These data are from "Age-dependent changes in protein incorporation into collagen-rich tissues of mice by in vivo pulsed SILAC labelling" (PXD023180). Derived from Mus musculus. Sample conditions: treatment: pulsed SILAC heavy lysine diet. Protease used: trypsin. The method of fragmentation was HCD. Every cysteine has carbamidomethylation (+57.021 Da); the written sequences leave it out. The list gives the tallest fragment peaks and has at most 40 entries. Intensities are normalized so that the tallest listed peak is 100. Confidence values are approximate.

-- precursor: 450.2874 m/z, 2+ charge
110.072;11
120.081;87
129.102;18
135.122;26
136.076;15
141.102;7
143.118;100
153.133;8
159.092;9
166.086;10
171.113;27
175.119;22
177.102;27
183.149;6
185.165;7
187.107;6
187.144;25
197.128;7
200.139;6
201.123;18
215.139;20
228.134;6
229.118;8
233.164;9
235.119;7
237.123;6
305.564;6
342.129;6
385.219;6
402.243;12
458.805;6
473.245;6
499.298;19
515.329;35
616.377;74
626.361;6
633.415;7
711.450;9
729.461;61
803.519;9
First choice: GILTLNIR
Certainty: 99%
Modified residues: none | Molecular formula: C40H74N12O11 | Mass error: +0.3 ppm | Intensity explained: 54% | Cleavages seen: 5 of 7 | Source protein: Myosin-binding protein C, fast-type (Mybpc2, Q5XKE0) | Protein positions: 1096-1103
Assignments:
143.118,a2
171.113,b2
175.119,y1
187.144,internal LT-CO
197.128,internal LT-H2O
200.139,internal LN-CO
215.139,internal LT
228.134,internal LN
385.219,y3-NH3
402.243,y3
515.329,y4
616.377,y5
711.450,y6-H2O
729.461,y6